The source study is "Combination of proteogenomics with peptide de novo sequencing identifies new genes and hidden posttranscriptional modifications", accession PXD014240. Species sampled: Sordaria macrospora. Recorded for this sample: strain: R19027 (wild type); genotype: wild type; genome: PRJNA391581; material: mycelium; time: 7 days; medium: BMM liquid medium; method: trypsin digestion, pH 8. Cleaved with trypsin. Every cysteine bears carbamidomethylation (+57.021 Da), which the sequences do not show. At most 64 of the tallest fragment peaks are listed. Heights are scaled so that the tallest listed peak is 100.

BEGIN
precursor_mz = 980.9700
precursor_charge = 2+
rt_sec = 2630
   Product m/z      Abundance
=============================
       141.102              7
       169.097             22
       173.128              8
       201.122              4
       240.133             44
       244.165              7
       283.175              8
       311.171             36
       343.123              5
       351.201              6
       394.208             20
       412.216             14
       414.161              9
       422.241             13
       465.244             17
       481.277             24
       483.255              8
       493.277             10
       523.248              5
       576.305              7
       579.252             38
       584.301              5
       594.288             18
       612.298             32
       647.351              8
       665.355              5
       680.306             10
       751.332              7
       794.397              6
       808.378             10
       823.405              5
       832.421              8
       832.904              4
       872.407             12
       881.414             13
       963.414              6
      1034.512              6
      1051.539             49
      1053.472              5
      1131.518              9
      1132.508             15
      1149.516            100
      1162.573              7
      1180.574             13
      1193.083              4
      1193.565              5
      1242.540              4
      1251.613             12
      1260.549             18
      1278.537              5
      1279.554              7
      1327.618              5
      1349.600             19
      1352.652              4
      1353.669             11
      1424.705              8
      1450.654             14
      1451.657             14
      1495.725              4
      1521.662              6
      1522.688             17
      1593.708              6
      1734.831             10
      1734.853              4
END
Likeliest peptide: SIPAAATAEPATEATPAS(+79.97)PK, 95%
Mods: phosphorylation on S18
Elemental formula: C81H134N21O33P
Error: +3.3 ppm
Matched intensity: 67%
Backbone bonds with an ion: 10 of 19
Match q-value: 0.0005
Order taken from the database: S1-I2, P3-A5, P10-E13, P16-S18, P19-K20
Fragment assignments:
1149.516	y11
1051.539	y11-H3PO4
240.133	internal PAA
579.252	y5
311.171	internal PAAA
481.277	y5-H3PO4
169.097	internal PA
1349.600	y13
1260.549	y12-H2O
1132.508	y11-NH3
1451.657	y14 isotope
412.216	internal PAAAT
1450.654	y14
1180.574	y12-H3PO4
422.241	b5-H2O
872.407	y18-NH3++
1251.613	y13-H3PO4
493.277	b6-H2O
680.306	y6
1131.518	y11-H2O
483.255	internal PAAATA
173.128	a2
751.332	y7
244.165	y2
141.102	internal PA-CO
963.414	y9-H2O
351.201	b4-H2O
794.397	b9-H2O
1521.662	y15
665.355	b8-H2O
1278.537	y12
1352.652	y14-H3PO4
201.122	b2